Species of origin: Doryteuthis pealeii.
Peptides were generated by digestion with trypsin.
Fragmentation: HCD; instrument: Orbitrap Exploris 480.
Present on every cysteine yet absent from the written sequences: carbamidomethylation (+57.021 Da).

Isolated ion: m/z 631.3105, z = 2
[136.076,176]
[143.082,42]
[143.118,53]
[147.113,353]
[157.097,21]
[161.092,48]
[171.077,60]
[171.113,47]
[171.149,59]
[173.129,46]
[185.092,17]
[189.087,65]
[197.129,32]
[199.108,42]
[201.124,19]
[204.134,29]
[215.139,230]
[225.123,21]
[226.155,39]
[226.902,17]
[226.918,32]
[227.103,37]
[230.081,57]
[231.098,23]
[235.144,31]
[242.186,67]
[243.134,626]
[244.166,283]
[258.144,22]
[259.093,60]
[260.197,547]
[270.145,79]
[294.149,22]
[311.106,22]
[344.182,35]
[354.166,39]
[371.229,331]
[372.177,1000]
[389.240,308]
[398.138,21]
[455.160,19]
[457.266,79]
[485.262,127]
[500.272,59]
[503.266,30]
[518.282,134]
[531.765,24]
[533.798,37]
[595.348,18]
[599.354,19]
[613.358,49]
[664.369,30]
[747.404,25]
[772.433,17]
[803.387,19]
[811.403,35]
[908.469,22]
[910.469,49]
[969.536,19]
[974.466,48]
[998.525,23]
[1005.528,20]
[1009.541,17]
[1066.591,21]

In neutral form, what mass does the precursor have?
Taking the proton mass 1.00728 off the m/z and then multiplying by 2 gives 1260.606 Da.

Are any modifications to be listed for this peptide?
Modified: yes (oxidation on M5).

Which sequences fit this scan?
1) STVYM[Oxidation]SYGIPK, 0.99

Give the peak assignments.
136.08: imm. Y, 147.11: y1, 161.09: a2, 171.08: b2-H2O, 189.09: b2, 226.16: y2-H2O, 244.17: y2, 270.15: b3-H2O, 664.37: y6, 747.40: y7-CH4SO, 811.40: y7, 910.47: y8-CH4SO, 974.47: y8, 1009.54: y9-CH4SO

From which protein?
Calexcitin (cex, O76764), residues 132 to 142; number of other genes with the same peptide: 2.

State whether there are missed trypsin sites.
No site was missed.